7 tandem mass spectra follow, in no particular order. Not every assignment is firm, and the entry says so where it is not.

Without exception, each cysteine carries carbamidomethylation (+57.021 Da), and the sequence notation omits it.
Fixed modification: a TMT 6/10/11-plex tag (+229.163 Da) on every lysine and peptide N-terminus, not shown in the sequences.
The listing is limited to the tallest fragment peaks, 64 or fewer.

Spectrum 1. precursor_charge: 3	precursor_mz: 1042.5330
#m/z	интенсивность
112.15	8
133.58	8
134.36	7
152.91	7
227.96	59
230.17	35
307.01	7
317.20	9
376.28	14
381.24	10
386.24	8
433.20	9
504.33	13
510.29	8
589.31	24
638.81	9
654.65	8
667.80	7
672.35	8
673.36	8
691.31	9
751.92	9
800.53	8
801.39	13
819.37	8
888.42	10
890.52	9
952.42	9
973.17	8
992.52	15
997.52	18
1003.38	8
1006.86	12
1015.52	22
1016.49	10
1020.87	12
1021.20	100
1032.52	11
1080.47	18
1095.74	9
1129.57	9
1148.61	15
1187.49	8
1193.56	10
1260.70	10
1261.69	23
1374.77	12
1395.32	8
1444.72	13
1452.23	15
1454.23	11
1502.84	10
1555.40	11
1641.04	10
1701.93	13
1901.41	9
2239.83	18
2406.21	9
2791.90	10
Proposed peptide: SASNM[Oxidation]ESQLTEAQQLLEEETRQK as its M+1 isotope
Confidence: 99%
Not ruled out: none in contention
Cleavages seen: 15 of 22 | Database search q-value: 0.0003
Labelled peaks: y1+ at 376.28; y2+ at 504.33; y4++ at 381.24; y5+ at 890.52; y6++ at 510.29; y7+ at 1148.61; y8+ at 1261.69; y9+ at 1374.77; y10+ at 1502.84; y10++ at 751.92; y12+ at 1701.93; b1+ at 317.20; b4+ at 589.31; b7+ at 952.42; b8+ at 1080.47; b9+ at 1193.56; b5-CH4SO+ at 672.35; b6-CH4SO+ at 801.39; b7-CH4SO+ at 888.42; b8-CH4SO+ at 1016.49; b9-CH4SO+ at 1129.57; p-CH4SO+++ at 1020.87; intact tag at 230.17; b5-CH4SO+ isotope at 673.36; p-CH4SO+++ isotope at 1021.20

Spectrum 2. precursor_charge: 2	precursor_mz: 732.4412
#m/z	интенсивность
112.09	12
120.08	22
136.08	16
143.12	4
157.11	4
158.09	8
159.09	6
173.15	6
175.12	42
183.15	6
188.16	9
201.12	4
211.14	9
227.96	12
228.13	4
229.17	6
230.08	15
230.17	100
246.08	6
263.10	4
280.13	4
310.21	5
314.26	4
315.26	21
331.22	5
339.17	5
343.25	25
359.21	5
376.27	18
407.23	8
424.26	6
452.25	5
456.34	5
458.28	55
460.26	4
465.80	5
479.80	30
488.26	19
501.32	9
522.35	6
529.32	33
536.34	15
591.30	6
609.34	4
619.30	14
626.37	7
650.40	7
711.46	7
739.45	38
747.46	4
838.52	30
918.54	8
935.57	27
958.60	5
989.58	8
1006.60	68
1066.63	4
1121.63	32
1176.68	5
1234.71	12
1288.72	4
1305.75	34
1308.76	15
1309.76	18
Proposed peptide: IDAPLVLD[Dehydrated]QLR
Confidence: 60%
Not ruled out: none in contention
Labelled peaks: y1+ at 175.12; y8+ at 935.57; y9+ at 1006.60; y10+ at 1121.63; b1+ at 343.25; b2+ at 458.28; b3+ at 529.32; b4+ at 626.37; b5+ at 739.45; b6+ at 838.52; b9+ at 1176.68; y1-H2O+ at 157.11; y1-NH3+ at 158.09; y5-NH3+ at 609.34; y8-NH3+ at 918.54; y9-NH3+ at 989.58; a1+ at 315.26; a3+ at 501.32; a5+ at 711.46; int PL-CO at 183.15; int PL at 211.14; int PLV at 310.21; int LD[Dehydrated]Q at 339.17; int LD[Dehydrated]QL at 452.25; immonium R-NH3 at 112.09; intact tag at 230.17

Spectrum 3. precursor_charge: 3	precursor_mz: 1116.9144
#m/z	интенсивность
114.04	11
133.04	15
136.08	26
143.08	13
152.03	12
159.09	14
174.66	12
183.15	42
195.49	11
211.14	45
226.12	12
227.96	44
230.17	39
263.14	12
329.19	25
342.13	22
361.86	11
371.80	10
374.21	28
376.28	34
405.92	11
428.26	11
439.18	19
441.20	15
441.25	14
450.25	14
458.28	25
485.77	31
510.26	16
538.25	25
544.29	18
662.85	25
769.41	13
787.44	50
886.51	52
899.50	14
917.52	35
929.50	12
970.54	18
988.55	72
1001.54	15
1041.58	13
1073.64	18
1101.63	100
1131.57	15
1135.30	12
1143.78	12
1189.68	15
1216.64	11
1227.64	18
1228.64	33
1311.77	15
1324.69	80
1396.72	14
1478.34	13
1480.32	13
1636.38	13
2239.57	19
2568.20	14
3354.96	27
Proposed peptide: IDITGTSALPLYVSMCAPPEDVPYVVGPR as its M+2 isotope
Confidence: 90%
Not ruled out: none in contention
Cleavages seen: 12 of 28 | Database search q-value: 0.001 | Source protein: Ribosomal L1 domain-containing protein CG13096 (CG13096, Q9VLK2) | Taxon: Drosophila melanogaster
Labelled peaks: y3+ at 329.19; y4+ at 428.26; y7+ at 787.44; y8+ at 886.51; y9+ at 1001.54; y11+ at 1227.64; y12+ at 1324.69; y12++ at 662.85; b2+ at 458.28; b7+ at 917.52; b8+ at 988.55; b9+ at 1101.63; b11+ at 1311.77; b7-H2O+ at 899.50; b8-H2O+ at 970.54; a9+ at 1073.64; int LP-CO at 183.15; int LP at 211.14; int YV at 263.14; int PED at 342.13; int PLY at 374.21; int PPED at 439.18; int PEDV at 441.20; int PPEDV at 538.25; immonium C(cam) at 133.04; immonium Y at 136.08; intact tag at 230.17; y11+ isotope at 1228.64

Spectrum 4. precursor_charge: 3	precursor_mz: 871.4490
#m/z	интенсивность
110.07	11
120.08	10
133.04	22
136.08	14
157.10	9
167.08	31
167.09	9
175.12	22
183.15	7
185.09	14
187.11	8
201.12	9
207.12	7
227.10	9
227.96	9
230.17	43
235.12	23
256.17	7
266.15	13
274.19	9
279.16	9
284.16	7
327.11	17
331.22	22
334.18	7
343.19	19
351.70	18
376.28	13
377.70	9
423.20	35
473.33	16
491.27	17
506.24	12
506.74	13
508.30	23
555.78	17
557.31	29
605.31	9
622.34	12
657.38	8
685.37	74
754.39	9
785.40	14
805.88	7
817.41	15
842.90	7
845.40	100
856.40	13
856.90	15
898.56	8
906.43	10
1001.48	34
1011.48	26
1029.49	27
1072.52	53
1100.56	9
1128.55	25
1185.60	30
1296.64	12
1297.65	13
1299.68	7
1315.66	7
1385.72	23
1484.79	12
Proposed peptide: SPE[Methyl]QCPSVVSLLAESYNPHVR
Confidence: 45%
Not ruled out: none in contention
Labelled peaks: y1+ at 175.12; y2+ at 274.19; y4+ at 508.30; y5+ at 622.34; y6+ at 785.40; y8+ at 1001.48; y9+ at 1072.52; y10+ at 1185.60; y12+ at 1385.72; y13+ at 1484.79; b3+ at 557.31; b4+ at 685.37; b5+ at 845.40; b7+ at 1029.49; b8+ at 1128.55; y4-NH3+ at 491.27; y5-NH3+ at 605.31; b7-H2O+ at 1011.48; b10-H2O+ at 1296.64; a4+ at 657.38; a5+ at 817.41; a8+ at 1100.56; int PS-CO at 157.10; int PS-H2O at 167.08; int PS at 185.09; int SV at 187.11; int SL at 201.12; int PH-CO at 207.12; int PH at 235.12; int PSV-H2O at 266.15; int PSV at 284.16; int PHV at 334.18; immonium H at 110.07; immonium C(cam) at 133.04; immonium Y at 136.08; intact tag at 230.17; b10-H2O+ isotope at 1297.65

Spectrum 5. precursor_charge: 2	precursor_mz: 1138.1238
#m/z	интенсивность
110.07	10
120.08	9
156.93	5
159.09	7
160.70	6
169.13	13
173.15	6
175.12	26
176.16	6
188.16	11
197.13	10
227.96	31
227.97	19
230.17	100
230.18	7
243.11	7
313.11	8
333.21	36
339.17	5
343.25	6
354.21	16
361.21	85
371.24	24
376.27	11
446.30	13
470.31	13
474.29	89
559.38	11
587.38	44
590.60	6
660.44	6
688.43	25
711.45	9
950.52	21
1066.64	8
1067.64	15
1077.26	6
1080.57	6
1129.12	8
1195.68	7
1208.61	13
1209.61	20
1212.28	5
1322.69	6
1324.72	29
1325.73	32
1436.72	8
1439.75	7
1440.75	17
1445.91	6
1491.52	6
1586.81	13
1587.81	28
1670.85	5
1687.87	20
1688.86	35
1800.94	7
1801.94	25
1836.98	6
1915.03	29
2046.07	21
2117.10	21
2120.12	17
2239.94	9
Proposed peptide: MLITFDEELNQLQVPVR as its M+1 isotope
Confidence: 99%
Not ruled out: none in contention
Cleavages seen: 12 of 16 | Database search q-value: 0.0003 | Source protein: 26S proteasome non-ATPase regulatory subunit 2 (Rpn1, Q9VW54) | Taxon: Drosophila melanogaster
Labelled peaks: y1+ at 175.12; y3+ at 371.24; y4+ at 470.31; y6+ at 711.45; y9+ at 1066.64; y10+ at 1195.68; y11+ at 1324.72; y12+ at 1439.75; y13+ at 1586.81; y14+ at 1687.87; y15+ at 1800.94; b1+ at 361.21; b2+ at 474.29; b3+ at 587.38; b4+ at 688.43; b6+ at 950.52; b8+ at 1208.61; y3-NH3+ at 354.21; a1+ at 333.21; a2+ at 446.30; a3+ at 559.38; int VP-CO at 169.13; int VP at 197.13; int NQ at 243.11; immonium F at 120.08; intact tag at 230.17; y9+ isotope at 1067.64; b8+ isotope at 1209.61; y11+ isotope at 1325.73; y12+ isotope at 1440.75; y13+ isotope at 1587.81; y14+ isotope at 1688.86; y15+ isotope at 1801.94

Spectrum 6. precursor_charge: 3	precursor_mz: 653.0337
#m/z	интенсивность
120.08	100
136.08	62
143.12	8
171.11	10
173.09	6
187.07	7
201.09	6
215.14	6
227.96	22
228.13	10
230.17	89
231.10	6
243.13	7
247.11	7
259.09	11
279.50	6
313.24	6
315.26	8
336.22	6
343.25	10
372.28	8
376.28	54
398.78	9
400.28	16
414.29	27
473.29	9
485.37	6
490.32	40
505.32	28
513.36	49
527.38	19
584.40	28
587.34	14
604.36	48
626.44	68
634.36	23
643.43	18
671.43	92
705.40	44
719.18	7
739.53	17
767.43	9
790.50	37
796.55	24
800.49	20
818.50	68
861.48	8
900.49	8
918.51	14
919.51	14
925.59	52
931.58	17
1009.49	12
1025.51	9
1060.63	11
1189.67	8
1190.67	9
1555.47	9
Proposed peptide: LALGSFIEEYNNK as its M+1 isotope
Confidence: 99%
Not ruled out: none in contention
Cleavages seen: 12 of 12 | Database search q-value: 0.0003 | Source protein: DDB1- and CUL4-associated factor 7 (wap, Q9VR53) | Taxon: Drosophila melanogaster
Labelled peaks: y1+ at 376.28; y2+ at 490.32; y3+ at 604.36; y4+ at 767.43; y6+ at 1025.51; b1+ at 343.25; b2+ at 414.29; b3+ at 527.38; b4+ at 584.40; b5+ at 671.43; b6+ at 818.50; b7+ at 931.58; b8+ at 1060.63; b9+ at 1189.67; y2-NH3+ at 473.29; y3-NH3+ at 587.34; b6-H2O+ at 800.49; a1+ at 315.26; a5+ at 643.43; a6+ at 790.50; int LG-CO at 143.12; int LG at 171.11; int IE-CO at 215.14; int EE-CO at 231.10; int IE at 243.13; int EE at 259.09; immonium F at 120.08; immonium Y at 136.08; intact tag at 230.17; b9+ isotope at 1190.67

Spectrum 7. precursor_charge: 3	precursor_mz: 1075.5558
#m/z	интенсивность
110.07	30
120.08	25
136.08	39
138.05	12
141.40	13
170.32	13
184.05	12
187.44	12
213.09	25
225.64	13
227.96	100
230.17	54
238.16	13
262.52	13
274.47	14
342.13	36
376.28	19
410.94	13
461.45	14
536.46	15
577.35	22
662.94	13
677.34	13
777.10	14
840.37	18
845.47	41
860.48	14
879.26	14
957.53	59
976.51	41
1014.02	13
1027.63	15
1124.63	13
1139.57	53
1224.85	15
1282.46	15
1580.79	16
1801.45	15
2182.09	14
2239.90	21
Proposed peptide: QFSGPVMYPDEVTSLWTVPPWNSK as its M+1 isotope
Confidence: 90%
Not ruled out: none in contention
Cleavages seen: 7 of 23 | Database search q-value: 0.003 | Source protein: Complex I-49kD (ND-49, Q9V4E0) | Taxon: Drosophila melanogaster
Labelled peaks: y1+ at 376.28; y3+ at 577.35; y5+ at 860.48; y6+ at 957.53; b6+ at 845.47; b7+ at 976.51; b8+ at 1139.57; int PDE at 342.13; immonium F at 120.08; immonium Y at 136.08; intact tag at 230.17

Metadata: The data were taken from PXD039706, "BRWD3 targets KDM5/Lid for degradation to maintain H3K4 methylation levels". Biological source: Drosophila melanogaster. The sample: material: embryos; time: 18-24 h after egg laying; extract: anti-HA immunoprecipitation; mixed conditions: BRWD3-HA IP and Oregon-R control IP, 3 replicates each. Protease: trypsin. Which instrument and fragmentation? Orbitrap Fusion and HCD.